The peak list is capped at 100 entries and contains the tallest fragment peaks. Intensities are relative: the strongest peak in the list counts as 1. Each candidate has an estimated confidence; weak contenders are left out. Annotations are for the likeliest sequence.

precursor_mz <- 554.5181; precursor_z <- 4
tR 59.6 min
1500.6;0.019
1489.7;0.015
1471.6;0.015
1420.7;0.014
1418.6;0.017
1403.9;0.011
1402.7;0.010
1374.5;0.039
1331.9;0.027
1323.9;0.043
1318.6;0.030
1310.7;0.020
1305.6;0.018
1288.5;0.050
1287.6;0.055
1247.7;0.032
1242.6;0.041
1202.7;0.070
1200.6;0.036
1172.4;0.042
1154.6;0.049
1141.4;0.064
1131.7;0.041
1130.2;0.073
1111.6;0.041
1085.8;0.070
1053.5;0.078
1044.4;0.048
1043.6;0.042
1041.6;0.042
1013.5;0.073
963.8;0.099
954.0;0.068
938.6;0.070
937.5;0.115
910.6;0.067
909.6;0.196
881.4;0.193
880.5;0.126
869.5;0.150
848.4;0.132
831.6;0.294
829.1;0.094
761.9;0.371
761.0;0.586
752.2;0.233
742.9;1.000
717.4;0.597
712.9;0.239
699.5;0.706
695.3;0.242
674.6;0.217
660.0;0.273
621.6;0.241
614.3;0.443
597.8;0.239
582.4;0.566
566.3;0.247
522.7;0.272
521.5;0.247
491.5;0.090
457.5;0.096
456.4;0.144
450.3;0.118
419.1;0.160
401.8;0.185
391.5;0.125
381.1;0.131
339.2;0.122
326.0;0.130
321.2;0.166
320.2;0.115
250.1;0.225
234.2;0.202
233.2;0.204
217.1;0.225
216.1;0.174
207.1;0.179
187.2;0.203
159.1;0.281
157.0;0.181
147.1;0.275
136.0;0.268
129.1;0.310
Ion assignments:
m/z 147.1: y1+ +K
m/z 381.1: y3+ +FS
m/z 1318.6: y10+
m/z 660.0: y10++
m/z 717.4: y11++ +D
m/z 761.0: y12++ +S
m/z 1044.4: y17++
m/z 339.2: b3+ +KPL
m/z 582.4: b5+ +EN
m/z 695.3: b6+ +L
m/z 1141.4: b10+
m/z 129.1: y1-H2O+
m/z 216.1: y2-H2O+
m/z 217.1: y2-NH3+
m/z 321.2: b3-H2O+
m/z 450.3: b4-H2O+
m/z 880.5: b8-NH3+
m/z 869.5: a8+
Proposed peptides:
  KPLENLSDEDRFMMQFSK, 99%
Mods: none
Chemical formula: C96H151N25O31S2
Monoisotopic mass: 2214.0449 Da
Explained intensity: 30%
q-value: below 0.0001
Source protein: Formin-like protein 2 (Fmnl2, A2APV2)
Residues the ladder does not order: P2-L3, E4-N5, E9-D10, R11-Q15, F16-S17

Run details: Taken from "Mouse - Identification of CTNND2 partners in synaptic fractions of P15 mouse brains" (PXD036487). Sample origin: Mus musculus. The sample: strain: Swiss; material: brain synaptic membrane fraction; time: postnatal day 15. Protease used: trypsin. MS instrument: Orbitrap Fusion | fragmentation: HCD. The fragment scans are low resolution (about ±0.5 m/z).